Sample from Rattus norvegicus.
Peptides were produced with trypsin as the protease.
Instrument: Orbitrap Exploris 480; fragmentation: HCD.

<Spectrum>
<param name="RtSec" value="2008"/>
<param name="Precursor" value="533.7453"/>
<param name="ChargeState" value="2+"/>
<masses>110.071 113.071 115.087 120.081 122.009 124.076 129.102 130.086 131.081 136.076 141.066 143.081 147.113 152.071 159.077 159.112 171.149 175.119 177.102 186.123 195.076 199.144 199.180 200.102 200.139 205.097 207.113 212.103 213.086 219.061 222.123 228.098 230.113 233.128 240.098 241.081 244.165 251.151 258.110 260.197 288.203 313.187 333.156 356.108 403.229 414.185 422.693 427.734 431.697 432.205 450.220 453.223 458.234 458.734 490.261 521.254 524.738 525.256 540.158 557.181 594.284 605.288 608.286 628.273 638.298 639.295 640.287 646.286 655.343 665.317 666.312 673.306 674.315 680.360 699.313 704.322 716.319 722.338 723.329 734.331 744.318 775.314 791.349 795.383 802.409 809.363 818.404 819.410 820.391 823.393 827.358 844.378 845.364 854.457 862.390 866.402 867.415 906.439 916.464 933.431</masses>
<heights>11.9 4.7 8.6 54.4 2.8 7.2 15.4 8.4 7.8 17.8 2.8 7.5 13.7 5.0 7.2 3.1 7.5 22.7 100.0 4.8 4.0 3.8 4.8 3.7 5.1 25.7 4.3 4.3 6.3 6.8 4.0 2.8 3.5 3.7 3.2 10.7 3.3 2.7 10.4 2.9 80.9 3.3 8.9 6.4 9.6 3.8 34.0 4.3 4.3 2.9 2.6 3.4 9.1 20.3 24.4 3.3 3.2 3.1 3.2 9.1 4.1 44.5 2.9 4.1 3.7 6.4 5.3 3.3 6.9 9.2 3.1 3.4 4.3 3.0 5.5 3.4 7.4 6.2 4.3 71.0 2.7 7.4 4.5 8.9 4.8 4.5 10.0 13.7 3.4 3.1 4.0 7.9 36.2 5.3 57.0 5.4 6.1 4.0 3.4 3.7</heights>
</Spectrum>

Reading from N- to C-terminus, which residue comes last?
Arginine [R].

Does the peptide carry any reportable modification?
Nope.

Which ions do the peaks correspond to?
175.119: y1 +R
288.203: y2 +I
403.229: y3 +D
490.261: y4 +S
605.288: y5 +D
734.331: y6 +E
862.390: y7 +Q
431.697: y7(2+)
205.097: b2 +GF
333.156: b3 +Q
716.319: y6-H2O
844.378: y7-H2O
845.364: y7-NH3
422.693: y7-H2O(2+)
177.102: a2
524.738: precursor-H2O(2+)
230.113: QE-CO internal
240.098: QE-H2O internal
258.110: QE internal
120.081: imm(F)

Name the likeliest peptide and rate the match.
  GFQEDSDIR: firm, 99%

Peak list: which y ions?
y1, y2, y3, y4, y5, y6 and y7.